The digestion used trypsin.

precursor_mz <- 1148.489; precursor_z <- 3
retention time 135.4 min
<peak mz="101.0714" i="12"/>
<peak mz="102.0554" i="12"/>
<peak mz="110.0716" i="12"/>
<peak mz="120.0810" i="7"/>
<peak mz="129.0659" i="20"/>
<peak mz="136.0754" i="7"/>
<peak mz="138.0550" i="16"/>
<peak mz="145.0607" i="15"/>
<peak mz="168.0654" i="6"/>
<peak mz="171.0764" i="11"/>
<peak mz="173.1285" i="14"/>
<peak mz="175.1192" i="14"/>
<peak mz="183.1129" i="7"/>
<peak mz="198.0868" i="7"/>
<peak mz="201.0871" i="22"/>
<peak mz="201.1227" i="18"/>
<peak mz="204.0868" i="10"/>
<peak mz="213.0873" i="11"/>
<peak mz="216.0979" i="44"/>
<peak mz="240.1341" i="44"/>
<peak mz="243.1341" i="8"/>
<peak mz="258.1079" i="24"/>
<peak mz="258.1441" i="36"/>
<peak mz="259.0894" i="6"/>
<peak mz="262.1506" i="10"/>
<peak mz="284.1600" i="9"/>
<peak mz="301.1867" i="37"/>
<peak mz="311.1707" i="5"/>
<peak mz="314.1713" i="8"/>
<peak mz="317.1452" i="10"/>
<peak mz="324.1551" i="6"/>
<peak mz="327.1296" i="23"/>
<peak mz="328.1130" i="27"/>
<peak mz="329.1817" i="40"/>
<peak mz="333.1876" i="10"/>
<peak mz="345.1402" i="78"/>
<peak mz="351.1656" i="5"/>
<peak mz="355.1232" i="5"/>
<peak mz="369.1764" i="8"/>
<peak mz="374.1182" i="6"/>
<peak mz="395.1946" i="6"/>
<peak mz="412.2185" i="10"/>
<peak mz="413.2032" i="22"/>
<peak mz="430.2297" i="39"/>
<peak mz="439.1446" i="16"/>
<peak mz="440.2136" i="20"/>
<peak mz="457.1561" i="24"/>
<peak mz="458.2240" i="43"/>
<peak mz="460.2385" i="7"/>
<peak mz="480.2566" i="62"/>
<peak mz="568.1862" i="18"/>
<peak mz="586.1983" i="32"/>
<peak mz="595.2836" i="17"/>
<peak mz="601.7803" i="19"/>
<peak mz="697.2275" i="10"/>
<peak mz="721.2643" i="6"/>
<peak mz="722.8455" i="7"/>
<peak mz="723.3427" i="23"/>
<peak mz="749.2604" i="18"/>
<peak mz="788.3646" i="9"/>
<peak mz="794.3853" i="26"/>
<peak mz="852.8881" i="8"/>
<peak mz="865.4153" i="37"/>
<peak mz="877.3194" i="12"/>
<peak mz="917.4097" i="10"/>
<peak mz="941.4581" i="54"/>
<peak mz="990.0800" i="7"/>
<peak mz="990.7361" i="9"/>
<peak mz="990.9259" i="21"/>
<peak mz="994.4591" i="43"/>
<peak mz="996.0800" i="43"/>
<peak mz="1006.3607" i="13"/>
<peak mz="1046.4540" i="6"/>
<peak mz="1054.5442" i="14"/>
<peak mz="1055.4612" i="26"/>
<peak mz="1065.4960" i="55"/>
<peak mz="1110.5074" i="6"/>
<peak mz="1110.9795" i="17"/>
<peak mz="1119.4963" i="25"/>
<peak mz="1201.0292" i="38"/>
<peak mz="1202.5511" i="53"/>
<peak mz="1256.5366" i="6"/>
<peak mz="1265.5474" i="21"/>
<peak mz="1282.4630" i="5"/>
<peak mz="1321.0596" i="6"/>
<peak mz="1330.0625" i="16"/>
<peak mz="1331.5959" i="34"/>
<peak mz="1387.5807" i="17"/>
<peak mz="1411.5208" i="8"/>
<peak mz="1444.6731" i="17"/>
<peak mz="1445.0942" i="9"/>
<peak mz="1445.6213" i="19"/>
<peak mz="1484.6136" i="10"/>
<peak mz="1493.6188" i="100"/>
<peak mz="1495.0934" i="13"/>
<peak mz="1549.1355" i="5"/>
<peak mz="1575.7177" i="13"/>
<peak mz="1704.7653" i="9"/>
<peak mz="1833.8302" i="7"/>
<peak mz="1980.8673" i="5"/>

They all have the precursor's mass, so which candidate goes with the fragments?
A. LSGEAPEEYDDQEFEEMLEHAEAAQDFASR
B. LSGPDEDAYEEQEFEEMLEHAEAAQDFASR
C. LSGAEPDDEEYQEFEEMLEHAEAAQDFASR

C; LSGAEPDDEEYQEFEEMLEHAEAAQDFASR.

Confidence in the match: firm
Labelled peaks:
| m/z | ion |
|---|---|
| 101.0714 | Imm-Q |
| 102.0554 | Imm-E |
| 110.0716 | Imm-H |
| 120.0810 | Imm-F |
| 129.0659 | internal GA |
| 136.0754 | Imm-Y |
| 145.0607 | internal SG |
| 173.1285 | a(2) |
| 175.1192 | y(1) |
| 183.1129 | b(2)-18 |
| 198.0868 | internal SGA-18 |
| 201.0871 | internal AE |
| 201.1227 | b(2) |
| 213.0873 | internal PD |
| 216.0979 | internal SGA |
| 240.1341 | b(3)-18 |
| 243.1341 | internal LE |
| 258.1079 | internal QE |
| 258.1441 | b(3) |
| 262.1506 | y(2) |
| 301.1867 | a(4) |
| 311.1707 | b(4)-18 |
| 328.1130 | internal PDD |
| 329.1817 | b(4) |
| 333.1876 | y(3) |
| 345.1402 | internal SGAE |
| 374.1182 | internal DEE |
| 430.2297 | a(5) |
| 440.2136 | b(5)-18 |
| 457.1561 | internal EPDD |
| 458.2240 | b(5) |
| 480.2566 | y(4) |
| 586.1983 | internal PDDEE |
| 595.2836 | y(5) |
| 601.7803 | y(11)^2+ |
| 722.8455 | y(13)^2+ |
| 723.3427 | y(6) |
| 749.2604 | internal PDDEEY |
| 788.3646 | y(14)^2+ |
| 794.3853 | y(7) |
| 852.8881 | y(15)^2+ |
| 865.4153 | y(8) |
| 917.4097 | y(16)^2+ |
| 994.4591 | y(9) |
| 1046.4540 | y(18)-18^2+ |
| 1055.4612 | y(18)^2+ |
| 1065.4960 | y(10) |
| 1110.9795 | y(19)-17^2+ |
| 1119.4963 | y(19)^2+ |
| 1201.0292 | y(20)^2+ |
| 1202.5511 | y(11) |
| 1256.5366 | y(21)-18^2+ |
| 1265.5474 | y(21)^2+ |
| 1321.0596 | y(22)-18^2+ |
| 1330.0625 | y(22)^2+ |
| 1331.5959 | y(12) |
| 1387.5807 | y(23)^2+ |
| 1444.6731 | y(13) |
| 1445.0942 | y(24)^2+ |
| 1484.6136 | y(25)-18^2+ |
| 1493.6188 | y(25)^2+ |
| 1549.1355 | y(26)-18^2+ |
| 1575.7177 | y(14) |
| 1704.7653 | y(15) |
| 1980.8673 | y(17) |